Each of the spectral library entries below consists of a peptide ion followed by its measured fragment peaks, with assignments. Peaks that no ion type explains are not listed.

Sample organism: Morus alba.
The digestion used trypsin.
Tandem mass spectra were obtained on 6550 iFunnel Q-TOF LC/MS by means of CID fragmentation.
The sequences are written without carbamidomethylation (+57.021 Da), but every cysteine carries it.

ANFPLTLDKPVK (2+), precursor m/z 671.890
• 70.064 — 29 (imm P)
• 86.096 — 21 (imm L/I)
• 120.079 — 53 (imm F)
• 169.063 — 39 (b2-NH3)
• 186.087 — 100 (b2)
• 333.158 — 53 (b3)
• 471.337 — 30 (y4)
• 505.817 — 53 (y9^2)
• 579.342 — 29 (y10^2)
• 579.845 — 32 (y10^2 iso1)
• 586.361 — 20 (y5)
• 598.831 — 39 (b11^2)
• 636.374 — 19 (y11^2)
• 872.447 — 16 (b8)
• 913.556 — 14 (y8)
• 1010.622 — 94 (y9)
Assignment confidence: 0.99